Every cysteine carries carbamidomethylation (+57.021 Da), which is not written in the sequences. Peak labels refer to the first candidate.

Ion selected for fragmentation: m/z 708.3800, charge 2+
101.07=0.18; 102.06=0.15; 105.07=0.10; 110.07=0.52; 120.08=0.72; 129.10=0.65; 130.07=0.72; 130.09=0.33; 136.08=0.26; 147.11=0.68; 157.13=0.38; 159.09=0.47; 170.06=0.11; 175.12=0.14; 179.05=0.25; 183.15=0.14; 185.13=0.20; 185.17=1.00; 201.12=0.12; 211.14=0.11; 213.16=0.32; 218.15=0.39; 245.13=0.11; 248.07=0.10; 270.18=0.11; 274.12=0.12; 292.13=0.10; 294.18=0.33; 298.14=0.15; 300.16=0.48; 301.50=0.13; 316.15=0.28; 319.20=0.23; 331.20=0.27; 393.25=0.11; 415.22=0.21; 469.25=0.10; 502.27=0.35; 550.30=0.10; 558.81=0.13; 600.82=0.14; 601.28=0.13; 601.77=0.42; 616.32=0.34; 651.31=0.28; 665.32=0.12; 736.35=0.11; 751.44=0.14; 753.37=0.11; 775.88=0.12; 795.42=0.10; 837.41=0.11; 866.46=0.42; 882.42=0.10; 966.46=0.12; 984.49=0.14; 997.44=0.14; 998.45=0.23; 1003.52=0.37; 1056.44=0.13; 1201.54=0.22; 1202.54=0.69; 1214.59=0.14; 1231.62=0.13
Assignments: 147.11 y1 +K; 218.15 y2 +A; 319.20 y3 +T; 751.44 y7; 866.46 y8 +D; 1003.52 y9 +H; 502.27 y9 2+; 558.81 y10 2+ +L; 1231.62 y11 +D; 616.32 y11 2+; 185.13 b2 +AI; 300.16 b3 +D; 550.30 b5 +LH; 665.32 b6 +D; 837.41 b8 +AT; 984.49 b9 +F; 129.10 y1-H2O; 130.09 y1-NH3; 201.12 y2-NH3; 157.13 a2; 110.07 Imm-H; 120.08 Imm-F
Possible peptides:
#1 AIDLHDATFLTAK, 99%
Intensity explained: 43%; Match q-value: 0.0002; Stretches of unproven order: A1-I2, A7-T8

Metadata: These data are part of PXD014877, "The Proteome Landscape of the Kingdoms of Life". Sample details: organism: Gallus gallus; fraction: high-pH fraction 7. Protein digestion was performed with trypsin. The fragmentation method was HCD, and the measurements were made on Q Exactive.